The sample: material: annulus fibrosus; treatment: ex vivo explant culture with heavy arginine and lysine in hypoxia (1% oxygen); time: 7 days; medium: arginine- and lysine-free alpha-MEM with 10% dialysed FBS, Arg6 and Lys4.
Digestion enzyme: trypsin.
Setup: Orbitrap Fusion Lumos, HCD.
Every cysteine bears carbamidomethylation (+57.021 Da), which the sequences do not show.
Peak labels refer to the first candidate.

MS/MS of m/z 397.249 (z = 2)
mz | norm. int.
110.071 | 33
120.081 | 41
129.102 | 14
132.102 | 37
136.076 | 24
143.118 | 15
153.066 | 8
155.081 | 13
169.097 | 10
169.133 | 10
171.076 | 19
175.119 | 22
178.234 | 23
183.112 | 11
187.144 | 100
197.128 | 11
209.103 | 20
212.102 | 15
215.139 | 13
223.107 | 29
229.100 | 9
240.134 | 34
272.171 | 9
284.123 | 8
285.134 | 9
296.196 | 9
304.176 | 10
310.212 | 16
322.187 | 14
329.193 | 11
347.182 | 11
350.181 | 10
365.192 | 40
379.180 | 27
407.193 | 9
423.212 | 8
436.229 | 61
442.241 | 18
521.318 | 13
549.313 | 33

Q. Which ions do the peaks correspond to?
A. y1 (132.102) | b3 (365.192) | b4 (436.229) | b5 (549.313) | b3-H2O (347.182) | a5 (521.318) | internal-LHA (322.187) | immonium H (110.071)

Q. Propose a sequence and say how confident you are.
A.
1. NLHALIL (0.90)

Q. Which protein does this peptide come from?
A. Decorin (DCN, P07585), residues 106 to 112.

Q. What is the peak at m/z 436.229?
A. The peak at m/z 436.229 is the ion b4, which here means the first 4 residues (NLHA), charge 1+.